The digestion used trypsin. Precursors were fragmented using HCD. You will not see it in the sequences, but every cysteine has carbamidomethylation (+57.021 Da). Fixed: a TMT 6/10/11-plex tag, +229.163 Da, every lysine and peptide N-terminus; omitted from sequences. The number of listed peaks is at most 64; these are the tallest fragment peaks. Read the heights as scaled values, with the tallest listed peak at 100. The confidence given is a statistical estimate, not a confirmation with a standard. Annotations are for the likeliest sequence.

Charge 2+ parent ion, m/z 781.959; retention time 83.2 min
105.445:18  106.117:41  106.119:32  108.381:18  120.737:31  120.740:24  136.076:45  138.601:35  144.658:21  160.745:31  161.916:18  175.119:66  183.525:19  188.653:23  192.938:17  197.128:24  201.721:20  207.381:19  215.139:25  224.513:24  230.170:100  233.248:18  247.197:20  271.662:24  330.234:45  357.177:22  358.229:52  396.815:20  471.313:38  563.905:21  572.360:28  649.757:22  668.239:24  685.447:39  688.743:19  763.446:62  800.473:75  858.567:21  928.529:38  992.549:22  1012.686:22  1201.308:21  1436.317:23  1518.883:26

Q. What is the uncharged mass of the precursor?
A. Applying (m/z − 1.00728) × 2 yields 1561.903 Da.

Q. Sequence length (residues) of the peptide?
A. A total of 11 residues.

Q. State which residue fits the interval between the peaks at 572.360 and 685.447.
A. With a residue mass of 113.084, leucine or isoleucine (L/I) matches the gap of 113.087.

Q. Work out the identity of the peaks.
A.
136.08 Y immonium
175.12 y1+
230.17 intact tag
330.23 a1+
357.18 internal LDQ
358.23 b1+
471.31 b2+
572.36 b3+
685.45 b4+
763.45 y6+
800.47 b5+
928.53 b6+

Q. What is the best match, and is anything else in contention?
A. QLTLDQLAYIR - very strong, 99%